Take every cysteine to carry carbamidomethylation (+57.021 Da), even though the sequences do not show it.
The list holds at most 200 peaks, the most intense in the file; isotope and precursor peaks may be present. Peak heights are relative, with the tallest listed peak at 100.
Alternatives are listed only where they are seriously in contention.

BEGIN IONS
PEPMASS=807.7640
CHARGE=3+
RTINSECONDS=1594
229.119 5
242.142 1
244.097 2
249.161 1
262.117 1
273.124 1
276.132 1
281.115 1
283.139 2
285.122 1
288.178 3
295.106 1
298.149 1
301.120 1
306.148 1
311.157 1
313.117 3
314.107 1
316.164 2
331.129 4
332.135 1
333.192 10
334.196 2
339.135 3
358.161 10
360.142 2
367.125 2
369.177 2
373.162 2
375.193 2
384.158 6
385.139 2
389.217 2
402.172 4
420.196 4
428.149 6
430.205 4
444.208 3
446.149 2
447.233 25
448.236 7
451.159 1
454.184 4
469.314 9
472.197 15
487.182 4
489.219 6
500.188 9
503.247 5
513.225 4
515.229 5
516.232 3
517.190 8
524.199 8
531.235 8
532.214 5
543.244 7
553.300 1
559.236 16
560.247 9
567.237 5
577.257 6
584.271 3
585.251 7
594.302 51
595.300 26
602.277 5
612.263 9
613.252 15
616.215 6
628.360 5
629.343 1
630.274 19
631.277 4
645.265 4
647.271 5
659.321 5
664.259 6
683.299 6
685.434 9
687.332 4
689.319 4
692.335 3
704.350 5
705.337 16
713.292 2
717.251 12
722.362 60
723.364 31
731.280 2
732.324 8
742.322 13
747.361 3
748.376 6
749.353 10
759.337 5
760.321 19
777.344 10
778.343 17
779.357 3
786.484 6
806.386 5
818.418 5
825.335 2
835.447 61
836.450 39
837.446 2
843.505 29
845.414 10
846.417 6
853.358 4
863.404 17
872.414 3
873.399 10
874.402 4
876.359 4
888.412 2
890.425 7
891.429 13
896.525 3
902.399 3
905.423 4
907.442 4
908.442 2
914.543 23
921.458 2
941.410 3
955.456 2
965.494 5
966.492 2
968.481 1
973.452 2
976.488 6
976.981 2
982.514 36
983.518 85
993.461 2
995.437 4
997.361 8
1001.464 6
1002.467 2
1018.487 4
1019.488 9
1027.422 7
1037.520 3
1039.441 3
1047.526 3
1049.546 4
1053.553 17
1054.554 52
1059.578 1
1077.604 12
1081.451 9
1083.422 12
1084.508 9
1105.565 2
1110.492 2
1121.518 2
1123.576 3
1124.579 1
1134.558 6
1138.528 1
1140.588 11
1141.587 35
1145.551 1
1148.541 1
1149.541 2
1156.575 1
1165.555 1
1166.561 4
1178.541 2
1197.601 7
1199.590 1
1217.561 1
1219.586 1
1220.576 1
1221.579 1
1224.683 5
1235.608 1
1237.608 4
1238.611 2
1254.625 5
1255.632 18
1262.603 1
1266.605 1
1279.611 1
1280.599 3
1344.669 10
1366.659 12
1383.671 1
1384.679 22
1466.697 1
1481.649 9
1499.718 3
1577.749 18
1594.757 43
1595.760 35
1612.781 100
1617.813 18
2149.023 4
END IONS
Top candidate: KIQVPNCDEIFYAGTGNLLLR 90%
Calculated monoisotopic mass: 2420.2522 Da
Explained intensity: 8%
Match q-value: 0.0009
Source protein: Coatomer subunit alpha (Copa, Q8CIE6)
Position in protein: 447-467
Species: Mus musculus
Annotated peaks: 469.314 [b4], 685.434 [y6], 786.484 [y7], 843.505 [y8], 896.525 [y9-H2O], 914.543 [y9], 955.456 [b8], 968.481 [y17-NH3²⁺], 1077.604 [y10], 1084.508 [b9], 1197.601 [b10], 1224.683 [y11], 1344.669 [b11]
Looks chimeric with: LDENSAFLQFNWK/2 at m/z 806.39, with 229.119 [b2], 333.192 [y2], 358.161 [b3], 447.233 [y3], 559.236 [b5], 594.302 [y4], 630.274 [b6], 722.362 [y5], 777.344 [b7], 835.447 [y6], 890.425 [b8], 982.514 [y7], 1018.487 [b9], 1053.553 [y8], 1140.588 [y9], 1165.555 [b10], 1254.625 [y10], 1383.671 [y11]

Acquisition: Species sampled: Mus musculus. Recorded for this sample: extract: BONCAT-labelled protein enrichment (DBCO beads). Peptides were produced with trypsin as the protease. Spectra from timsTOF Pro.